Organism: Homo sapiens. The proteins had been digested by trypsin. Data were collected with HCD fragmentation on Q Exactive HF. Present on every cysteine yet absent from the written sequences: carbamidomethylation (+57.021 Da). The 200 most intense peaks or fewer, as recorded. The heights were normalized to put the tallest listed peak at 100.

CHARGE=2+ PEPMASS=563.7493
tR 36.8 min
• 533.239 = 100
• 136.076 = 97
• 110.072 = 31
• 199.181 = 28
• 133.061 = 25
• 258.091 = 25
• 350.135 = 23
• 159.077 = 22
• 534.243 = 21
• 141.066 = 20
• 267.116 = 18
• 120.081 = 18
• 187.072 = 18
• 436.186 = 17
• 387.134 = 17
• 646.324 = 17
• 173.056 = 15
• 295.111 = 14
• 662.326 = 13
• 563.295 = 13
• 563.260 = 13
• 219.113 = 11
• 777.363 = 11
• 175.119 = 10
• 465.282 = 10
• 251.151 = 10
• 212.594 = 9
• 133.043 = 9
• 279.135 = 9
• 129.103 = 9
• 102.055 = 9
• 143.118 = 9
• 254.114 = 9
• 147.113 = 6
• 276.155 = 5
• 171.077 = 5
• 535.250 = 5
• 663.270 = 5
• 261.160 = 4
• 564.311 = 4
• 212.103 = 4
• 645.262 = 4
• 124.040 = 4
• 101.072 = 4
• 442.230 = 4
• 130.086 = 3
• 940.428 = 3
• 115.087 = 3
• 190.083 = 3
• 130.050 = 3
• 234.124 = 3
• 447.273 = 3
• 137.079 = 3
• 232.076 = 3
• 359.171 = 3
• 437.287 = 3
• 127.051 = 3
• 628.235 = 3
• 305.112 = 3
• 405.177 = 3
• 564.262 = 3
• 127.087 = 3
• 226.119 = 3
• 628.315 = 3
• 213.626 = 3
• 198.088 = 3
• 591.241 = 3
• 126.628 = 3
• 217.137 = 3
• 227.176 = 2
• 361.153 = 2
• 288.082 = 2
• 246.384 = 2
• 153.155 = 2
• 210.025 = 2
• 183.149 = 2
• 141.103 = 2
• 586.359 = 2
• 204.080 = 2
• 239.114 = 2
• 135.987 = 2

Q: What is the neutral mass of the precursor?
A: Multiplying (m/z − 1.00728) by 2 gives a neutral mass of 1125.484 Da.

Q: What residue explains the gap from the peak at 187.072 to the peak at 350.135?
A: It works out to 163.063, which fits tyrosine (Y) (residue mass 163.063).

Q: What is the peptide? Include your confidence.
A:
* GEYMIPCEK - high, 99%

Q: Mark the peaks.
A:
imm. E	102.055
y1-H2O	129.103
y1-NH3	130.086
imm. C(cam)	133.043
imm. Y	136.076
imm. Y iso1	137.079
y1	147.113
a2	159.077
b2	187.072
int. PC	258.091
int. YM-CO	267.116
y2	276.155
int. YM	295.111
b3	350.135
int. PCE	387.134
y3	436.186
y4	533.239
y4 iso1	534.243
y4 iso2	535.250
y5-H2O	628.315
y5	646.324
y6	777.363
y7	940.428

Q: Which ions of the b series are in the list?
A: b2 and b3.

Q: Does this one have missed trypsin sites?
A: No site was missed.